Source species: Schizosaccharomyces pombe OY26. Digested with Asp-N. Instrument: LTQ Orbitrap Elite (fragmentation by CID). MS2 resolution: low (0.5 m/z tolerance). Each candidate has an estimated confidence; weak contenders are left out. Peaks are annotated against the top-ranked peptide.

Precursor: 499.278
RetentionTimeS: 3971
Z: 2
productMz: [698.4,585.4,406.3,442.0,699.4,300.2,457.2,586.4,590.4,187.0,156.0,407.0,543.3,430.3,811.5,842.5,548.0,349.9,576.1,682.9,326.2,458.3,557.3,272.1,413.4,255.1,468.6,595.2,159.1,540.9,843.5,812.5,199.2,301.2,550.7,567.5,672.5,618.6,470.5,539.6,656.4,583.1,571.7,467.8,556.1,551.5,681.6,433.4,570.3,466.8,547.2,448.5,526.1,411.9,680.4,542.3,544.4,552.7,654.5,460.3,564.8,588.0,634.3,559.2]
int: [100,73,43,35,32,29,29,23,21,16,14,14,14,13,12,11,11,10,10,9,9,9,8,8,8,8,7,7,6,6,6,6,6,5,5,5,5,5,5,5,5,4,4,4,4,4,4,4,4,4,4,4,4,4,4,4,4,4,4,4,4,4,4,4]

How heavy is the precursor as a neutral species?
996.541 Da, from (m/z − 1.00728) × 2.

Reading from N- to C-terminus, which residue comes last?
That is histidine (H).

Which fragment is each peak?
{"156.0": "y1 +H", "326.2": "y3 +GI", "457.2": "y4 +M", "585.4": "y5 +K", "698.4": "y6 +I", "349.9": "y6^2", "811.5": "y7 +I", "406.3": "y7^2", "442.0": "y8^2 +A", "187.0": "b2 +DA", "300.2": "b3 +I", "413.4": "b4 +I", "672.5": "b6 +KM", "842.5": "b8 +GI", "680.4": "y6-H2O", "654.5": "b6-H2O", "159.1": "a2", "272.1": "a3", "458.3": "y4 iso1", "586.4": "y5 iso1", "699.4": "y6 iso1", "812.5": "y7 iso1", "843.5": "b8 iso1"}

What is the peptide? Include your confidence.
DAIIKMGIH, probability 0.99

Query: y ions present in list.
y1, y3, y4, y5, y6, y7 and y8.

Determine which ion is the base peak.
m/z 698.4 is due to y6, that is, the last 6 residues (IKMGIH), charge 1+.

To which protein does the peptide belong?
Sexual differentiation process putative subtilase-type proteinase isp6 (isp6, P40903), residues 436 to 444.